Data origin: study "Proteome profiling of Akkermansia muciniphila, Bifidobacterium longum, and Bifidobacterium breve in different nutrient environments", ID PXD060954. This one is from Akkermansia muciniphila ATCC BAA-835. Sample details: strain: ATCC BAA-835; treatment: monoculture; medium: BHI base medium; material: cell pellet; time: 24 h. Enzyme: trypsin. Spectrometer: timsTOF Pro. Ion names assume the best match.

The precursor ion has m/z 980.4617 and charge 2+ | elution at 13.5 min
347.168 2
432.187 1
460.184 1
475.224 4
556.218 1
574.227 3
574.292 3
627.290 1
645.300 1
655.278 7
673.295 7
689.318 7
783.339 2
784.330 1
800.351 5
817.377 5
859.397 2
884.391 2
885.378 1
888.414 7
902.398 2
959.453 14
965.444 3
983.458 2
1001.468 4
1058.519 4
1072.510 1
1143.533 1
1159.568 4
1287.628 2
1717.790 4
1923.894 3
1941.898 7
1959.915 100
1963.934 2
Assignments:
mz,ion
347.168,y3
475.224,y4
574.292,y5
689.318,y6
817.377,y7
888.414,y8
959.453,y9
1058.519,y10
1159.568,y11
1287.628,y12
1717.790,y16
859.397,y16(2+)
460.184,b4
574.227,b5
673.295,b6
902.398,b8
1001.468,b9
1072.510,b10
1143.533,b11
800.351,y7-NH3
556.218,b5-H2O
655.278,b6-H2O
783.339,b7-H2O
784.330,b7-NH3
884.391,b8-H2O
885.378,b8-NH3
983.458,b9-H2O
432.187,a4
645.300,a6
1959.915,p
Sequences that fit:
1. ELGC(cam)NVQTVAAQDVQDGR (almost certain, 99%)
Formula: C78H130N26O31S
Bond coverage: 13 of 17
From protein: Phosphoglucomutase/phosphomannomutase alpha/beta/alpha domain I (Amuc_0155, B2ULV5)
Location: 298-315
Taxon: Akkermansia muciniphila
Precursor neutral mass: 1958.909 Da
Order not shown by the fragments: E1-L2, G3-C4, D16-R18